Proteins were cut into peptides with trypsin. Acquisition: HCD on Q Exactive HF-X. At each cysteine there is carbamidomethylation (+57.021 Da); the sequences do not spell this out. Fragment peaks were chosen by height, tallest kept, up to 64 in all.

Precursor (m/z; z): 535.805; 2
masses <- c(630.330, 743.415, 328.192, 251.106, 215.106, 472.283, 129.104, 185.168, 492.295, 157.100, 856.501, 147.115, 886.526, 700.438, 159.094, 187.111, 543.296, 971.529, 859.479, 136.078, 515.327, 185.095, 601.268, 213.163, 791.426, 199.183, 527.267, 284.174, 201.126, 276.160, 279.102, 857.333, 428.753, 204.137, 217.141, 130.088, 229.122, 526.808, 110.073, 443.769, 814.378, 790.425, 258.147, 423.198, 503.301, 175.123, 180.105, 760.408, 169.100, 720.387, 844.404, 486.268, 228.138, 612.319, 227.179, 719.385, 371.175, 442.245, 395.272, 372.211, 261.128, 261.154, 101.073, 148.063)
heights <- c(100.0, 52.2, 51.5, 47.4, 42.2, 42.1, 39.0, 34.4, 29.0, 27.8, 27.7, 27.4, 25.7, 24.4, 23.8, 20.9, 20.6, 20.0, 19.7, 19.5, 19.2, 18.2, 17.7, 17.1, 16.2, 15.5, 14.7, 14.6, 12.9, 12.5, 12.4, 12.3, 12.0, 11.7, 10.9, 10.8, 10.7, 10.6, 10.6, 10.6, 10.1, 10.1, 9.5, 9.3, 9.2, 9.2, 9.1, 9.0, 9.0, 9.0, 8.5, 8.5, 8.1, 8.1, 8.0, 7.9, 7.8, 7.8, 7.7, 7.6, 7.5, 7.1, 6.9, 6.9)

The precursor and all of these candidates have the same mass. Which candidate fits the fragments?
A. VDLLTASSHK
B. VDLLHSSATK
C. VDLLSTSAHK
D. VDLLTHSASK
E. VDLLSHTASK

Best fit: C
b and y ions matched to peaks: 11 for A, 10 for B, 13 for C, 10 for D and 11 for E.

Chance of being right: 99%
Identified fragments: immonium H 110.073; y1-H2O 129.104; y1-NH3 130.088; y1 147.115; a2 187.111; b2 215.106; y2 284.174; b3 328.192; y7^2+ 372.211; y8^2+ 428.753; y4 442.245; y9^2+ 486.268; y5 543.296; y6-H2O 612.319; y6 630.330; y7 743.415; y8 856.501; y9 971.529